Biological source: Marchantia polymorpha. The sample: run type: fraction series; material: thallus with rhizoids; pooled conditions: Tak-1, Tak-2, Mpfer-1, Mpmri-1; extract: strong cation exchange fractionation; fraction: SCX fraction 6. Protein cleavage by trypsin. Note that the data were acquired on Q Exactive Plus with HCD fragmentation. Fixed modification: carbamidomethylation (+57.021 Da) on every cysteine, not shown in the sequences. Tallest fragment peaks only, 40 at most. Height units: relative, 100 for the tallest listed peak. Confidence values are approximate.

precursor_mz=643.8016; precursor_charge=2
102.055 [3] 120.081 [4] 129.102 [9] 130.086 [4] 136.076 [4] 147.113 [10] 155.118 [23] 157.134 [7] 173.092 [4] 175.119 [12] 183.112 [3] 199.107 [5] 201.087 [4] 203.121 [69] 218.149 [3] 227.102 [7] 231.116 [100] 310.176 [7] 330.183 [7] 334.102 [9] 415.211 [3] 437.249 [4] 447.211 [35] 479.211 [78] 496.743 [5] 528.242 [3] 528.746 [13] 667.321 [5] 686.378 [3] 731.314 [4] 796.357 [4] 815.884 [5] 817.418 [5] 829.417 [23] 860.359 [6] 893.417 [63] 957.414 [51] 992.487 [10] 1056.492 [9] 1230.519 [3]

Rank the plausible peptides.
VMVPEM[+15.9949]M[+15.9949]YVR, high, 99%

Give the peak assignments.
175.119,y1
437.249,y3
731.314,y5
860.359,y6
957.414,y7
479.211,y7^2+
1056.492,y8
528.746,y8^2+
231.116,b2
330.183,b3
667.321,y5-CH4SO
893.417,y7-CH4SO
447.211,y7-CH4SO^2+
992.487,y8-CH4SO
496.743,y8-CH4SO^2+
203.121,a2
199.107,internal PE-CO
227.102,internal PE
102.055,imm. E
136.076,imm. Y

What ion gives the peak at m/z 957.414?
m/z 957.414 is y7: the last 7 residues (PEMMYVR), charge 1+.

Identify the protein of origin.
Tyrosinase copper-binding domain-containing protein (Mp_5g19980, A0AAF6BK96), residues 492 to 501 (shared; other genes: 1).

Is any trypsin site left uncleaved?
No, none.

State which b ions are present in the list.
b2 and b3.